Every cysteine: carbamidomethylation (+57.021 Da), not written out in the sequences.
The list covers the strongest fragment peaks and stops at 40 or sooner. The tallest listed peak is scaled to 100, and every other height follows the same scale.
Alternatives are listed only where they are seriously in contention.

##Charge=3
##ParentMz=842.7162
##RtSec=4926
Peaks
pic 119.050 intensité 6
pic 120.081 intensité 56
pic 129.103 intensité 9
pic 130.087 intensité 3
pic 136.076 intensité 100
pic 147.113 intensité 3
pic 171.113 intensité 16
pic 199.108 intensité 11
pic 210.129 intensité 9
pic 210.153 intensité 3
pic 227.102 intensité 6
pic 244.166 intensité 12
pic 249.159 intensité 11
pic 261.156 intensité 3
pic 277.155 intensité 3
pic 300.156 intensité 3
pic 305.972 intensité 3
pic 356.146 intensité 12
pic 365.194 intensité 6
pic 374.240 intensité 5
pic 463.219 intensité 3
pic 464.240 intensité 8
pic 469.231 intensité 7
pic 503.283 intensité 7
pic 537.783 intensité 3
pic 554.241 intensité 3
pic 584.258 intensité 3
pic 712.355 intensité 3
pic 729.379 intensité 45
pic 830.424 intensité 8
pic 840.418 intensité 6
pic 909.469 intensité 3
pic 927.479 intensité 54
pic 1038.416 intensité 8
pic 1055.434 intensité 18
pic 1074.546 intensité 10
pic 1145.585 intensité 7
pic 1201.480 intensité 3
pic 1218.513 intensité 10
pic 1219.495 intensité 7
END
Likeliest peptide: YIGEYEGNEYYAFPTPEELNK
Assignment confidence: almost certain
Alternative assignments: n/a
Molecular formula: C117H160N24O39; Monoisotopic mass: 2525.1275 Da; Mass error: -0.3 ppm; Matched intensity: 86%; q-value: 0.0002; Protein match: DNA-(apurinic or apyrimidinic site) lyase (CD630_01910, Q18CT2); Taxon: Clostridioides difficile
Matched peaks:
* 120.081 = imm F
* 129.103 = y1-H2O
* 130.087 = y1-NH3
* 136.076 = imm Y
* 147.113 = y1
* 171.113 = internal IG
* 199.108 = internal PT
* 227.102 = internal PE
* 249.159 = a2
* 261.156 = y2
* 277.155 = b2
* 300.156 = internal IGE
* 356.146 = internal PEE
* 365.194 = y6++
* 374.240 = y3
* 463.219 = b4
* 464.240 = y8++
* 469.231 = internal PEEL
* 503.283 = y4
* 537.783 = y9++
* 712.355 = y6-NH3
* 729.379 = y6
* 830.424 = y7
* 909.469 = y8-H2O
* 927.479 = y8
* 1055.434 = b9
* 1074.546 = y9
* 1145.585 = y10
* 1201.480 = b10-NH3

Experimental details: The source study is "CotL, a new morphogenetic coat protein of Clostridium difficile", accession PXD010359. The specimen is from Clostridioides difficile 630. The sample: strain: 630; material: spores; extract: total spore proteins, urea 8 M. The peptides come from proteins digested with trypsin. The instrument was Q Exactive HF, and the fragmentation method was HCD.